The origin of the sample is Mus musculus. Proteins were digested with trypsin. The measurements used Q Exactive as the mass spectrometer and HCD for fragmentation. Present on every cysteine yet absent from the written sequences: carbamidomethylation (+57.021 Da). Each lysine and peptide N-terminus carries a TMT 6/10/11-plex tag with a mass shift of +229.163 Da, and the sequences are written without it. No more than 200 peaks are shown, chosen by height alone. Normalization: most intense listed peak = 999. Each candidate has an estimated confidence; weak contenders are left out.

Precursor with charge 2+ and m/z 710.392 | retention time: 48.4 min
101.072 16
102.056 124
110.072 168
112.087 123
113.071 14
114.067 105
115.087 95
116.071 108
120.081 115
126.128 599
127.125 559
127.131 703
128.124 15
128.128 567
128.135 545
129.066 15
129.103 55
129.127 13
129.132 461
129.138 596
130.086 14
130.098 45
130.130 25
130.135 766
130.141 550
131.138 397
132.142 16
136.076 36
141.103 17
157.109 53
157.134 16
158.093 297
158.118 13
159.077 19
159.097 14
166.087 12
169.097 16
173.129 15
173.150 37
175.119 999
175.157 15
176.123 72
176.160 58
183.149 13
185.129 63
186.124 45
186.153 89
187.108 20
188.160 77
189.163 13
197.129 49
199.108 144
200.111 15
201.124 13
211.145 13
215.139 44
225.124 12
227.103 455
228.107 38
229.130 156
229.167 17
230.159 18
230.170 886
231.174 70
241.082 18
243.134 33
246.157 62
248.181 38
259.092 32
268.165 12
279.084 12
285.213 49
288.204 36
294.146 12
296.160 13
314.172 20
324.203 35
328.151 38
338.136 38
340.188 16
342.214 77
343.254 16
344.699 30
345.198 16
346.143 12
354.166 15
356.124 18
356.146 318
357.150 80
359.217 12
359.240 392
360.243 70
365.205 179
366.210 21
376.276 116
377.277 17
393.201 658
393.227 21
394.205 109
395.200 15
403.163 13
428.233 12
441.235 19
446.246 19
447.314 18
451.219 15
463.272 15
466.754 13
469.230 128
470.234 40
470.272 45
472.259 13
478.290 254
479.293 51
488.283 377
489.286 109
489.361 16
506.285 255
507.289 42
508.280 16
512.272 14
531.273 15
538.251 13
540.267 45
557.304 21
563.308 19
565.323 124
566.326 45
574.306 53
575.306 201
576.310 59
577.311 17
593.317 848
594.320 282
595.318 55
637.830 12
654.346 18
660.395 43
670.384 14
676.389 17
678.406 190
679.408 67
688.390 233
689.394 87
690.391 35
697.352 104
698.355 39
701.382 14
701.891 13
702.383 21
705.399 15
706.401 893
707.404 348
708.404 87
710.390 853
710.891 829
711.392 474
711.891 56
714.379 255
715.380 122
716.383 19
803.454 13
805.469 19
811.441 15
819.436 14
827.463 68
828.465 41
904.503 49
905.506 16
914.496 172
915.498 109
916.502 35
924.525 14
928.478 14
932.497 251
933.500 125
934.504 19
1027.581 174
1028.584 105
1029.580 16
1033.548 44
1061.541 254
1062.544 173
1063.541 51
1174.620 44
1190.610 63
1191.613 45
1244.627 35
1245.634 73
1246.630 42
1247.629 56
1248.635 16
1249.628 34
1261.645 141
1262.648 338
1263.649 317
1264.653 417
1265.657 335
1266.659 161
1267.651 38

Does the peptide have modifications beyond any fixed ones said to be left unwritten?
Yes: dioxidation on M1.

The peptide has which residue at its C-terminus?
That is arginine (R).

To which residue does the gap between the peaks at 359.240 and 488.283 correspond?
Difference 129.043, in line with glutamate (E) (residue mass 129.043).

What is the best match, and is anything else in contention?
M[Dioxidation]LSLPEELAR
Estimated confidence: fairly confident

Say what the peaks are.
E immonium (102.056), R-NH3 immonium (112.087), tag reporter (126.128), tag reporter (127.125), tag reporter (127.131), tag reporter (128.124), tag reporter (128.128), tag reporter (128.135), tag reporter (129.127), tag reporter (129.132), tag reporter (129.138), tag reporter (130.130), tag reporter (130.135), tag reporter (130.141), tag reporter (131.138), tag reporter 13C (132.142), y1-H2O (157.109), int. LA-CO (157.134), y1-NH3 (158.093), y1-NH3 13C (159.097), int. LS-CO (173.129), y1 (175.119), y1 13C (176.123), int. LP-CO (183.149), int. LA (185.129), int. PE-CO (199.108), int. PE-CO 13C (200.111), int. LS (201.124), int. LP (211.145), int. EL-CO (215.139), int. EL-H2O (225.124), int. PE (227.103), int. PE 13C (228.107), y2-NH3 (229.130), intact tag (230.170), intact tag 13C (231.174), int. EE-H2O (241.082), int. EL (243.134), y2 (246.157), int. EE (259.092), int. ELA-H2O (296.160), int. ELA (314.172), int. PEE-H2O (338.136), int. LPE (340.188), y3-NH3 (342.214), int. PEE (356.146), int. PEE 13C (357.150), y3 (359.240), y3 13C (360.243), a1 (365.205), a1 13C (366.210), b1 (393.201), b1 13C (394.205), int. LPEE (469.230), int. LPEE 13C (470.234), y4-H2O (470.272), a2 (478.290), a2 13C (479.293), y4 (488.283), y4 13C (489.286), b2 (506.285), b2 13C (507.289), int. PEELA (540.267), a3 (565.323), a3 13C (566.326), b3-H2O (575.306), b3-H2O 13C (576.310), b3-H2O 13C2 (577.311), b3 (593.317), b3 13C (594.320), b3 13C2 (595.318), a4 (678.406), a4 13C (679.408), b4-H2O (688.390), b4-H2O 13C (689.394), b4-H2O 13C2 (690.391), y6-NH3 (697.352), y6-NH3 13C (698.355), p-H2O++ (701.382), b4 (706.401), b4 13C (707.404), b4 13C2 (708.404), p++ (710.390), p++ 13C (710.891), p++ 13C2 (711.392), p++ 13C3 (711.891), y6 (714.379), y6 13C (715.380), y6 13C2 (716.383), b5 (803.454), y7 (827.463), y7 13C (828.465), a6 (904.503), a6 13C (905.506), y8 (914.496), y8 13C (915.498), y8 13C2 (916.502), b6 (932.497), b6 13C (933.500), b6 13C2 (934.504), y9 (1027.581), y9 13C (1028.584), y9 13C2 (1029.580), a7 (1033.548), b7 (1061.541), b7 13C (1062.544), b7 13C2 (1063.541), b8 (1174.620)

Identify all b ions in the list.
b1, b2, b3, b4, b5, b6, b7 and b8.

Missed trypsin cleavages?
Zero.

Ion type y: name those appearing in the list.
y1, y2, y3, y4, y6, y7, y8 and y9.